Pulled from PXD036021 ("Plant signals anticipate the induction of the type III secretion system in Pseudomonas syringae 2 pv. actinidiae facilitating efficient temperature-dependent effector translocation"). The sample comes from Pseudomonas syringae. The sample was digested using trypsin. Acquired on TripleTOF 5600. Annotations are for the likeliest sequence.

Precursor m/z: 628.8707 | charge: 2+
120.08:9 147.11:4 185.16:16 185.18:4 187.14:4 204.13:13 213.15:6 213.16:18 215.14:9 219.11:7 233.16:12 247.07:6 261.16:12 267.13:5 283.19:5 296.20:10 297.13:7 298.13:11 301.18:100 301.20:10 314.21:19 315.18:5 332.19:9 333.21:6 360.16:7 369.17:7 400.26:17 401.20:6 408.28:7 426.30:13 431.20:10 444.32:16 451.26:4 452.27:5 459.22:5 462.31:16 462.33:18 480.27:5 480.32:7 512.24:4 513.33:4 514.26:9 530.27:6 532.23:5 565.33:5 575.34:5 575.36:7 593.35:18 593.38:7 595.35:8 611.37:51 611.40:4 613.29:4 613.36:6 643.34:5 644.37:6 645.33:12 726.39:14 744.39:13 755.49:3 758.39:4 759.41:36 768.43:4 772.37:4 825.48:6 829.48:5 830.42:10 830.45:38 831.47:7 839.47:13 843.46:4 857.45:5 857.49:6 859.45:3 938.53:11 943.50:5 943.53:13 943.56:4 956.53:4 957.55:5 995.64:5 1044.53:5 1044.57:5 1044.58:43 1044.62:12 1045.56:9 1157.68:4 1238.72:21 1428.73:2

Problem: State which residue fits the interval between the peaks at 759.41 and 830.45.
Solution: That is a gap of 71.04, so it matches alanine (A) (residue mass 71.04).

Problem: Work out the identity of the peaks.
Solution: 147.11 = y1 | 185.16 = a2 | 204.13 = y2 | 213.16 = b2 | 215.14 = internal LT | 296.20 = b3-H2O | 301.18 = y3 | 314.21 = b3 | 360.16 = internal DMI | 400.26 = y4 | 401.20 = internal TLAD | 431.20 = internal LADM | 480.32 = b5-H2O | 595.35 = b6-H2O | 613.36 = b6 | 644.37 = y6 | 726.39 = b7-H2O | 744.39 = b7 | 759.41 = y7 | 829.48 = a8 | 830.45 = y8 | 839.47 = b8-H2O | 857.49 = b8 | 938.53 = b9-H2O | 943.53 = y9 | 956.53 = b9 | 1044.58 = y10 | 1157.68 = y11

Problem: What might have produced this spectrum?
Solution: VLTLADMIVPGK [99%]

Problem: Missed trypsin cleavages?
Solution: There are none.

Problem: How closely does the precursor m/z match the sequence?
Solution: The mass error is +4.7 ppm, as the calculated m/z is 628.8678.

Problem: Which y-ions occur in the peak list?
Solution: y1, y2, y3, y4, y6, y7, y8, y9, y10 and y11.

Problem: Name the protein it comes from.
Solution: DUF3298 domain-containing protein (YA0595_05075, A0AAW4DZN1), residues 152 to 163 (shared; other genes: 1).